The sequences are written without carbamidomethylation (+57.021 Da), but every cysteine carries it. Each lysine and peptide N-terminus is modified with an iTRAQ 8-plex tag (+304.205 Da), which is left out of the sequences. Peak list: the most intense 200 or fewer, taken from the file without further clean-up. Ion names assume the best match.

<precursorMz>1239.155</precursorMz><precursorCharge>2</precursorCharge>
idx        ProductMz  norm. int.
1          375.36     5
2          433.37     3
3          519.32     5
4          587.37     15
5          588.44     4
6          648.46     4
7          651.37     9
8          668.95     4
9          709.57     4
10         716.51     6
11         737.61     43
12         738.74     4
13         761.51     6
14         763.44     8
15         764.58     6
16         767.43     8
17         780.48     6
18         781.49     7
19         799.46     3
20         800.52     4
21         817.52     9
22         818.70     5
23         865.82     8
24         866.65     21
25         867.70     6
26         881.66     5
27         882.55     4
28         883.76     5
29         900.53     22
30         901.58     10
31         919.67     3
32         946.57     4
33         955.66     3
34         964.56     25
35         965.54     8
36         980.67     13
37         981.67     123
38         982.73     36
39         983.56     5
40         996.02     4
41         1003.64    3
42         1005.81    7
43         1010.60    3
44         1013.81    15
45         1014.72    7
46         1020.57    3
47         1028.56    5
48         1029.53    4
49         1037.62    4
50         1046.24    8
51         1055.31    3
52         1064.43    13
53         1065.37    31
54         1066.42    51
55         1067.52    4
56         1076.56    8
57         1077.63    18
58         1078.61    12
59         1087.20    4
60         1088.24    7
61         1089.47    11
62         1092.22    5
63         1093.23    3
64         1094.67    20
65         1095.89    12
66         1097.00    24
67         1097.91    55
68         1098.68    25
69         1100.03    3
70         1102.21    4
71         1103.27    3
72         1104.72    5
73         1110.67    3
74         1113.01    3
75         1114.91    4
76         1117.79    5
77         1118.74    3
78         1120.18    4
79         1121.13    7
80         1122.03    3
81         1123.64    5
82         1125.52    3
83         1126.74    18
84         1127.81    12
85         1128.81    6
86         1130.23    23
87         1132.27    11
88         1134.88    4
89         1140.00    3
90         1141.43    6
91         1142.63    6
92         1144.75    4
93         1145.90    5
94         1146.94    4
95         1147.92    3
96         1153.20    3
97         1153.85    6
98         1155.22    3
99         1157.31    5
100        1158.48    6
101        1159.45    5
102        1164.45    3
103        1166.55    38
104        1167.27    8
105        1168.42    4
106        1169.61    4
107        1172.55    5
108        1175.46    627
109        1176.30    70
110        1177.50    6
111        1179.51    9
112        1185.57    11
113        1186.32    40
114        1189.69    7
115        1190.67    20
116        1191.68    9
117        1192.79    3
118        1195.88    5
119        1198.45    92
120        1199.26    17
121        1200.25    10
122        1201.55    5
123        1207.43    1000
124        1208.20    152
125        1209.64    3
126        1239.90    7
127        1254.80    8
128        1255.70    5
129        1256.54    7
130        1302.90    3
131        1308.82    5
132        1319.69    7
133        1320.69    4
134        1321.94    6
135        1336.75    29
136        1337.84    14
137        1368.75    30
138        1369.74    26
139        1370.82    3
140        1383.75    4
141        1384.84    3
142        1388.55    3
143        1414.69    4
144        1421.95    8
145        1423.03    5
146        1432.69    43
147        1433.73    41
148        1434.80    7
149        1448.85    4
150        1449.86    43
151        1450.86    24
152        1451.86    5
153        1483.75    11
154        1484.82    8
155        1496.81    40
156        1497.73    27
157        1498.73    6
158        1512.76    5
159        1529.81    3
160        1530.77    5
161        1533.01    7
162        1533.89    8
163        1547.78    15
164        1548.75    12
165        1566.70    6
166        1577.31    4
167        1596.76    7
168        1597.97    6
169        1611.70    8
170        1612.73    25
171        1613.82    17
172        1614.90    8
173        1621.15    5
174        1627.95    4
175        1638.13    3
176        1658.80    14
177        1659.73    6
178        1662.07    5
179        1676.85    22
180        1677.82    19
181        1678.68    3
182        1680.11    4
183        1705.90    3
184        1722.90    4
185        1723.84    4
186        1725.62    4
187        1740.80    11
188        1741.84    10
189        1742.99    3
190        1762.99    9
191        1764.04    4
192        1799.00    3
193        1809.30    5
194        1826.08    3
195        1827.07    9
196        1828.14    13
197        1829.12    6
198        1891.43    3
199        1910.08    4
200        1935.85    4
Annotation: y12 1496.81 | b1 737.61 | b2 866.65 | b3 981.67 | b6 1336.75 | b7 1449.86 | b3-NH3 964.56 | b1 isotope 738.74 | b2 isotope 867.70 | b3-NH3 isotope 965.54 | b3 isotope 982.73 | b6 isotope 1337.84 | b7 isotope 1450.86 | y12 isotope 1497.73
Possible identities:
#1 KEDLELIM(+15.99)TEM(+15.99)EISR | 90%
Bond coverage: 5 of 14
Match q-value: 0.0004
Measured neutral mass: 2476.295 Da

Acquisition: Organism(s): Rattus rattus. Experimental condition: material: INS-1E insulinoma cells; strain: INS-1E. Proteins were proteolysed with trypsin. Run on LTQ Orbitrap Velos, fragmented with CID. Fragment tolerance: 0.5 m/z.